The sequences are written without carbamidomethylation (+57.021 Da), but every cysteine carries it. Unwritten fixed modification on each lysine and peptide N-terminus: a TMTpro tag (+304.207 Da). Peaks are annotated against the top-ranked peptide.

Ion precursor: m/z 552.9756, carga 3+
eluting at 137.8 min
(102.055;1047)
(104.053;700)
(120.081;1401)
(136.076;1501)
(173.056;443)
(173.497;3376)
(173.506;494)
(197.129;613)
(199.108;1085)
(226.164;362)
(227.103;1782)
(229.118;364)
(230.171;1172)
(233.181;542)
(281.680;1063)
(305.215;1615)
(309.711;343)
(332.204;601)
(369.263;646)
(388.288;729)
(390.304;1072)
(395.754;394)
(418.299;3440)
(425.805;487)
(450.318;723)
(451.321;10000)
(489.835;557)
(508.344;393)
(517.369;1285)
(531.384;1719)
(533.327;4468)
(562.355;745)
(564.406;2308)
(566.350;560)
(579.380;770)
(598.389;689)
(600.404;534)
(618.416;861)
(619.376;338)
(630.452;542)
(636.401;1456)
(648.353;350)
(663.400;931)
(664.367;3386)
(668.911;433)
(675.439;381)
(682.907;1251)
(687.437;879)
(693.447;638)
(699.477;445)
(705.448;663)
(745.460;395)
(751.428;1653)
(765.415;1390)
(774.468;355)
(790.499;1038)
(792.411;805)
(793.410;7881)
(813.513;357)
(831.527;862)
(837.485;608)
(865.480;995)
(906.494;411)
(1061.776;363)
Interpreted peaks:
451.321  y1 +K
226.164  y1^2
579.380  y2 +Q
636.401  y3 +G
751.428  y4 +D
418.299  b1 +L
533.327  b2 +D
664.367  b3 +M
793.410  b4 +E
906.494  b5 +I
562.355  y2-17
281.680  y2-17^2
619.376  y3-17
390.304  a1
765.415  a4
173.056  int(DG)
229.118  int(ID)
102.055  imm E
104.053  imm M
305.215  tag ion
Possible sequences:
#1 LDMEIDGQK [confident]
Mods: only the fixed ones
Elemental formula: C59[13C]14H123N13[15N]4O23S
Monoisotopic mass: 1655.9050 Da
Precursor mass error: +0.0 ppm
Bonds covered: 8 of 8
Taxon: Mus musculus
Observed mass: 1655.905 Da
Residues whose order the peaks leave open: none
Further peaks fit a co-eluting peptide: ILSSCPEIK/3 at m/z 552.33, with b2 531.384, y2 564.406, b3 618.416, y3 693.447, b4 705.448, y4 790.499, b5 865.480

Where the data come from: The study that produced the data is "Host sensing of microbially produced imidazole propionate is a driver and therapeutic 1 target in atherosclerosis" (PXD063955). Sample from Mus musculus. Cleaved with trypsin. Setup: Orbitrap Fusion, HCD.